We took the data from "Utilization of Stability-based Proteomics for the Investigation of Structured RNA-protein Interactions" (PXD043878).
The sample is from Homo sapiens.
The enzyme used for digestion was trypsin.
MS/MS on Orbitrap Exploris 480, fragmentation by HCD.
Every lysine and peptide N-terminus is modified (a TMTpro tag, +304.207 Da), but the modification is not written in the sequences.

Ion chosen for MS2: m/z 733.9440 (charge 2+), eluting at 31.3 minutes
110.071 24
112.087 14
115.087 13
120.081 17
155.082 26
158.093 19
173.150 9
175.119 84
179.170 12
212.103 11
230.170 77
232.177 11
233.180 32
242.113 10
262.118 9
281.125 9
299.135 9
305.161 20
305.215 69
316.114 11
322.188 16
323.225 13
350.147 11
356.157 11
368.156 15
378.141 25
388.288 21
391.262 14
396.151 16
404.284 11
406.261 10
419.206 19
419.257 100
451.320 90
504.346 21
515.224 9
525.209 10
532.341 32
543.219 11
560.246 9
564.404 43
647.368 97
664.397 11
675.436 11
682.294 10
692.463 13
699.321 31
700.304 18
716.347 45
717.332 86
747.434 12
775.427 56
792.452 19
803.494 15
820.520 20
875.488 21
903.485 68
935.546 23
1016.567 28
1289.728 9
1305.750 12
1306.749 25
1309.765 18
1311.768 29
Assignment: NIDQQIK - 0.99
Modified residues: only the fixed ones | Molecular formula: C52[13C]14H113N13[15N]4O19 | Monoisotopic mass: 1465.8750 Da | Mass error: -1.0 ppm | Backbone bonds with an ion: 6 of 6 | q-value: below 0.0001 | Protein match: Pre-mRNA-splicing factor 38B (PRPF38B, Q5VTL8) | Location: 228-234 | Observed mass: 1465.873 Da
Annotated peaks: 305.22 -> intact tag, 391.26 -> a1, 419.26 -> b1, 451.32 -> y1, 504.35 -> a2, 532.34 -> b2, 564.40 -> y2, 647.37 -> b3, 675.44 -> y3-NH3, 692.46 -> y3, 747.43 -> a4, 775.43 -> b4, 803.49 -> y4-NH3, 820.52 -> y4, 875.49 -> a5, 903.49 -> b5, 935.55 -> y5, 1016.57 -> b6